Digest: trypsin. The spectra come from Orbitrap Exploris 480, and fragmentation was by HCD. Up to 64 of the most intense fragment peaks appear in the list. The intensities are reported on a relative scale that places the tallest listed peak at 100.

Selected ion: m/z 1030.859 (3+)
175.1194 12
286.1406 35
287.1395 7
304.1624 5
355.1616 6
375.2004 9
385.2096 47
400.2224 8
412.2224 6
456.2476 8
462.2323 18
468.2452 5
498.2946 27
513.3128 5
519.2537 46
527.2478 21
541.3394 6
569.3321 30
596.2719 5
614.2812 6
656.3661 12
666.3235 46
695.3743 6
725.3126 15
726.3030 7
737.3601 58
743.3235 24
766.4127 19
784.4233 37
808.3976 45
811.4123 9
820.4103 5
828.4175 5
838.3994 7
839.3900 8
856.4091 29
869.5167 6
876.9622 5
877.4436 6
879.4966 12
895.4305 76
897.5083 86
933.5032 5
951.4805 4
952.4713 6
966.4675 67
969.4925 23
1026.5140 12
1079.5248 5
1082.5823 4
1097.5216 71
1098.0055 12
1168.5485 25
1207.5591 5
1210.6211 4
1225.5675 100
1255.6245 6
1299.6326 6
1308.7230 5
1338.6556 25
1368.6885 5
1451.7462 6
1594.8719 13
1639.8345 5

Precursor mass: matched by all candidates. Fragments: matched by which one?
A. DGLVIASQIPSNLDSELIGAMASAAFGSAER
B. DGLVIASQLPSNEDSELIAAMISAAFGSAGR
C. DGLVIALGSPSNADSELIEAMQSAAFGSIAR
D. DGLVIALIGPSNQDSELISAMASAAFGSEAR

Candidate A. Match counts for b and y ions: 23 for A, 9 for B, 8 for C and 15 for D.

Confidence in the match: 0.99
Fragment assignments:
175.1194  y1
286.1406  b3
287.1395  y2-NH3
304.1624  y2
375.2004  y3
385.2096  b4
400.2224  int(IASQ)
412.2224  int(IPSN)
462.2323  y4
498.2946  b5
519.2537  y5
527.2478  int(PSNLD)
541.3394  a6
569.3321  b6
614.2812  int(PSNLDS)
656.3661  b7
666.3235  y6
737.3601  y7
766.4127  b8-H2O
784.4233  b8
808.3976  y8
869.5167  a9
879.4966  b9-H2O
895.4305  y9
897.5083  b9
966.4675  y10
1168.5485  y12
1207.5591  y13-H2O
1225.5675  y13
1308.7230  b13
1338.6556  y14
1451.7462  y15
1639.8345  b16